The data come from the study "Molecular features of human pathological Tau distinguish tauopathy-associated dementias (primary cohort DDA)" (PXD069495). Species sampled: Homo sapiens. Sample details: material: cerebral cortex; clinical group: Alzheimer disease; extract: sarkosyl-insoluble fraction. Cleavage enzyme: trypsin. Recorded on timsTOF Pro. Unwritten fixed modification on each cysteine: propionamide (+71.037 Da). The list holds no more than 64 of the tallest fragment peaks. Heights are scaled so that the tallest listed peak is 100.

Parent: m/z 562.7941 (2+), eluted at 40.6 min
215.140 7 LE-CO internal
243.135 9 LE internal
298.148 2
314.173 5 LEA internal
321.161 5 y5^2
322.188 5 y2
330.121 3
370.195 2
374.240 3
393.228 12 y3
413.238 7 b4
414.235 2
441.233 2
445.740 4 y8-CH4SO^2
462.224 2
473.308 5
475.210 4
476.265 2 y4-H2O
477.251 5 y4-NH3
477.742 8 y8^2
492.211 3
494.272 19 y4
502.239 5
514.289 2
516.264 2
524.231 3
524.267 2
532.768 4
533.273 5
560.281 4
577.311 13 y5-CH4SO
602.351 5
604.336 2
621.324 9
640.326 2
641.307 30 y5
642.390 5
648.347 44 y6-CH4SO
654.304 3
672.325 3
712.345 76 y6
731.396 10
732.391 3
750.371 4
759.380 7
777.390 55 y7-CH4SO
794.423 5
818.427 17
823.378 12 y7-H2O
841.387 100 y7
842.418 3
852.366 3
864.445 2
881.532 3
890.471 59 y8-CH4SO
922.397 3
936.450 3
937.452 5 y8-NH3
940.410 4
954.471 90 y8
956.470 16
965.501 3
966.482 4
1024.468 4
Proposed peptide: AVLEAM(ox)TAFR
Est. probability: 0.99
Calculated mass: 1123.5696 Da | Error: +3.6 ppm | Matched intensity: 76% | Backbone bonds with an ion: 7 of 9 | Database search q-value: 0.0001 | Precursor neutral mass: 1123.574 Da | Order not fixed by the main ion series: A1-V2, F9-R10